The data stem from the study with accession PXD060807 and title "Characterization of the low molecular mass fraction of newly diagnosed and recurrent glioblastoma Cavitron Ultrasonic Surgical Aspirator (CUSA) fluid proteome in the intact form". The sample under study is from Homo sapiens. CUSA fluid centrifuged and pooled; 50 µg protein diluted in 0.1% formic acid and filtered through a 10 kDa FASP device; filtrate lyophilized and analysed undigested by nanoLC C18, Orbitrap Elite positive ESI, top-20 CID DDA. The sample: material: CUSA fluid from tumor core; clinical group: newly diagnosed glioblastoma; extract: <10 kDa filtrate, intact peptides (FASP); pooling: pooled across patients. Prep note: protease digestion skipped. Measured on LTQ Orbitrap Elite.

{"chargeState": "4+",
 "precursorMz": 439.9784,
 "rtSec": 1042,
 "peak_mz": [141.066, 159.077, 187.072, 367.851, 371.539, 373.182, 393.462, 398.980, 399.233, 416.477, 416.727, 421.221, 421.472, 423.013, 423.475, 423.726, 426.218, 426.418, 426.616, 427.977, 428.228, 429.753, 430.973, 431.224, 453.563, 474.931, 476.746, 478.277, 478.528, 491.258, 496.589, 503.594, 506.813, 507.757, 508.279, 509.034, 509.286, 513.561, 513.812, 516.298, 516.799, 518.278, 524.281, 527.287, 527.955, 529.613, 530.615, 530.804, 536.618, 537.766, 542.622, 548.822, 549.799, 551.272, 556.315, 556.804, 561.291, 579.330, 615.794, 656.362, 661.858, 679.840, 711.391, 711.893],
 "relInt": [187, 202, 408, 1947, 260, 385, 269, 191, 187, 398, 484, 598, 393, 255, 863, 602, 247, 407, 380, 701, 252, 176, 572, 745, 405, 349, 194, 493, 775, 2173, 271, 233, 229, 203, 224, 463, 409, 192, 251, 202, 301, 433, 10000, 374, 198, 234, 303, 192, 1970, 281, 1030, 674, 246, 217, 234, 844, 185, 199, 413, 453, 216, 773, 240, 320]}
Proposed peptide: GEVIKESKQEHKDVM
Match confidence: confident
Mods: none; Precursor mass error: +1.1 ppm; Intensity explained: 51%; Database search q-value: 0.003; Observed mass: 1755.884 Da
Peak labels: 159.077 a2, 187.072 b2, 367.851 y9³⁺, 393.462 y13⁴⁺, 453.563 y11³⁺, 491.258 y12³⁺, 503.594 b13³⁺, 507.757 y8²⁺, 524.281 y13³⁺, 536.618 b14³⁺, 551.272 y9²⁺, 615.794 y10²⁺, 656.362 b6, 679.840 y11²⁺